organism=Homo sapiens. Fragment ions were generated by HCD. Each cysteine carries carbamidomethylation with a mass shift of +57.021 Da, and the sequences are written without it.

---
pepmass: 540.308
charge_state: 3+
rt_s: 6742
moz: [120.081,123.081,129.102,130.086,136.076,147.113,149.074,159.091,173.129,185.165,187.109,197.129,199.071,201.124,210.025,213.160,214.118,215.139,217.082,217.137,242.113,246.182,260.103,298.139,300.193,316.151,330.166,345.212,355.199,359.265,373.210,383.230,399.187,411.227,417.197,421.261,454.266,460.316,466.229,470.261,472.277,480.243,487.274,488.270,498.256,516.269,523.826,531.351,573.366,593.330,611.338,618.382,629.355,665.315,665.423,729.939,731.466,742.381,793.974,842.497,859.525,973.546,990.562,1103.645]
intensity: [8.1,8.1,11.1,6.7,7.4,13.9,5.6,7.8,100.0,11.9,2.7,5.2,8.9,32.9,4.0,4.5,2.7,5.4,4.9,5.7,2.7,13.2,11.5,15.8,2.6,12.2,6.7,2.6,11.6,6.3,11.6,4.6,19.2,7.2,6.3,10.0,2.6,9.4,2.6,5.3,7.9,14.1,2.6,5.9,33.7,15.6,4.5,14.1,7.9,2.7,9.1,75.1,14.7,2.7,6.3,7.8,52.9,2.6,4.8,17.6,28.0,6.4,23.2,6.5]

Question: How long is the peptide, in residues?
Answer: 15 residues in total.

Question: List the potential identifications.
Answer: SIESVIMQISATLVK (confidence 0.99)

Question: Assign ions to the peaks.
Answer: a2 = 173.13; y6 = 618.38; y7 = 731.47; b5-H2O = 498.26; b2 = 201.12; y8 = 859.53; y9 = 990.56; b4-H2O = 399.19; y8-NH3 = 842.50; internal-ESV-H2O = 298.14; b5 = 516.27; b6 = 629.36; y5 = 531.35; y1 = 147.11; y2 = 246.18; internal-ESV = 316.15; internal-VI-CO = 185.17; internal-ISAT = 373.21; y1-H2O = 129.10; y8-H2O 2+ = 421.26; y4 = 460.32; b6-H2O = 611.34; internal-ES-H2O = 199.07; b3 = 330.17; y1-NH3 = 130.09; y10 = 1103.65; y9-NH3 = 973.55; b4 = 417.20; y3 = 359.27; a5 = 488.27; internal-TL = 215.14; internal-TL-H2O = 197.13; internal-ES = 217.08; internal-VI = 213.16; internal-SV = 187.11; y9-NH3 2+ = 487.27; b7-H2O = 742.38; internal-SVI = 300.19

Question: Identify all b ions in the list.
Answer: b2, b3, b4, b5 and b6.

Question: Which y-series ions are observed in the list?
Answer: y1, y2, y3, y4, y5, y6, y7, y8, y9 and y10.

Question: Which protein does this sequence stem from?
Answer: Ubiquitin-conjugating enzyme E2 Q1 (UBE2Q1, Q7Z7E8), residues 365 to 379.